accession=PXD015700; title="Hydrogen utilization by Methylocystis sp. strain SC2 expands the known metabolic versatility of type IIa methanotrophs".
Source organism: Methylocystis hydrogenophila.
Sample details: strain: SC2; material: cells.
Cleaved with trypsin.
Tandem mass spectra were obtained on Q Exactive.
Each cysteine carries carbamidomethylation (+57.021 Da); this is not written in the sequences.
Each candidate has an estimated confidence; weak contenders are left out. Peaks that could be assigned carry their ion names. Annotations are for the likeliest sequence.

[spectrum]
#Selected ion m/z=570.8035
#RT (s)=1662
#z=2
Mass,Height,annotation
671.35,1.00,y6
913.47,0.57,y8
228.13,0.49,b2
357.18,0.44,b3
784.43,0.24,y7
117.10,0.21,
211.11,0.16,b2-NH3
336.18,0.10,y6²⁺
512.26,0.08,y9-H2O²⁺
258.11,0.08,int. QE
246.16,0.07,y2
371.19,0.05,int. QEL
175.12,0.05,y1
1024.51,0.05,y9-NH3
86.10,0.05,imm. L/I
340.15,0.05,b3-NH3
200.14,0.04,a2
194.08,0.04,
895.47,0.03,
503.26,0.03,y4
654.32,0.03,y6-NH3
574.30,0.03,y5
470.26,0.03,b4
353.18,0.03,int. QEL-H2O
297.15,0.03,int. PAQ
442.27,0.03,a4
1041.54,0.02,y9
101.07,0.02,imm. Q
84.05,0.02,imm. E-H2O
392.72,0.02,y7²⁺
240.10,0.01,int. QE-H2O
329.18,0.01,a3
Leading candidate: VQELPAQEAR
Match confidence: very strong
Mods: none
Monoisotopic mass: 1139.5935 Da
Matched intensity: 93%
Backbone bonds with an ion: 8 of 9
Source protein: Dihydrolipoyllysine-residue succinyltransferase component of 2-oxoglutarate dehydrogenase complex (odhB, A0ABX6EHD8)
Precursor neutral mass: 1139.592 Da
Order not fixed by the main ion series: Q7-E8